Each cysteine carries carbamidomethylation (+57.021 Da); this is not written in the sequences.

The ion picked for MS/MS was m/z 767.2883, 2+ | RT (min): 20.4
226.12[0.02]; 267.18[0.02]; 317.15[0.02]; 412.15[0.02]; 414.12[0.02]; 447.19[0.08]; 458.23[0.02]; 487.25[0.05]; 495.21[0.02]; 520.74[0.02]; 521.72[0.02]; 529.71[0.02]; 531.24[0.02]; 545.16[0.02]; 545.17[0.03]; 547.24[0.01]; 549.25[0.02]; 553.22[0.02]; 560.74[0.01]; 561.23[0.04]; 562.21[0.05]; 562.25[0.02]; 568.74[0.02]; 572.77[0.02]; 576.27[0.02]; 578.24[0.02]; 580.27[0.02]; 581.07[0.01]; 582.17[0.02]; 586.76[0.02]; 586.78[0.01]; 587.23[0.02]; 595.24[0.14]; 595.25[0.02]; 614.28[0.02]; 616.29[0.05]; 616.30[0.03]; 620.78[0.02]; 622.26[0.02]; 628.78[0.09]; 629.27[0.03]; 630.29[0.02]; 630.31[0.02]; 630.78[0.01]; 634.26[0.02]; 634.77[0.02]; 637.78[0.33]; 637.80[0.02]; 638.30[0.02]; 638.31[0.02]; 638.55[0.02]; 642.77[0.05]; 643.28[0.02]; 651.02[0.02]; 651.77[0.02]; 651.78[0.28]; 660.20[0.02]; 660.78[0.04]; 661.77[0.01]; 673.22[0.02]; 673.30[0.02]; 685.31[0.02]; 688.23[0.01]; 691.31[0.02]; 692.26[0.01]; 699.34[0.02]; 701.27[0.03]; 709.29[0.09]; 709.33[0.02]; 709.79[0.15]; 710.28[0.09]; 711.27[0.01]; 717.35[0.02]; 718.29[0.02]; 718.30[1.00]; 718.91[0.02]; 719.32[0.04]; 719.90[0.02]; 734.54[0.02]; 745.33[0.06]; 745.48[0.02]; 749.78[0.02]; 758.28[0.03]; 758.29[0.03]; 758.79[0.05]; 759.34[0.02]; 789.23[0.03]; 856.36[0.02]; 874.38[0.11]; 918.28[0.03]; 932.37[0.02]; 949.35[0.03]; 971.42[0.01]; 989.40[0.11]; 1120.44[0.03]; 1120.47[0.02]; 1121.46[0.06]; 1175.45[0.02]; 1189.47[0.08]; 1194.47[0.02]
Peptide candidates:
1. DKKDEEEDMS(ph)LD, 0.99
PTMs: phosphorylation on S10
Formula: C57H93N14O31PS
Monoisotopic mass: 1532.5590 Da
Matched intensity: 50%
Protein: Proteasomal ubiquitin receptor ADRM1 (ADRM1, Q16186)
Location: 396-407
Protein's organism: Homo sapiens
Observed mass: 1532.562 Da
Annotated peaks:
ion	m/z
y3	414.12
y4	545.17
y6	789.23
y7	918.28
b4	487.25
b5	616.29
b6	745.33
b7	874.38
b8	989.40
b9	1120.44
y4-H3PO4	447.19
y5-H3PO4	562.21
y8-H3PO4	949.35
y11-H3PO4++	660.78
b2-H2O	226.12
b7-H2O	856.36
b10-H3PO4	1189.47
b10-H3PO4++	595.24
b11-H3PO4++	651.78
p-H3PO4++	718.30
p-H2O++	758.28

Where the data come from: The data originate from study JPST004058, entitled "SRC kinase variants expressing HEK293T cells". The sample originates from Homo sapiens. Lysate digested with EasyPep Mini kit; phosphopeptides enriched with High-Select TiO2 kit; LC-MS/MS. Sample conditions: strain: HEK293T; material: cell lysate; extract: TiO2 phosphopeptide enrichment. The sample was digested using trypsin.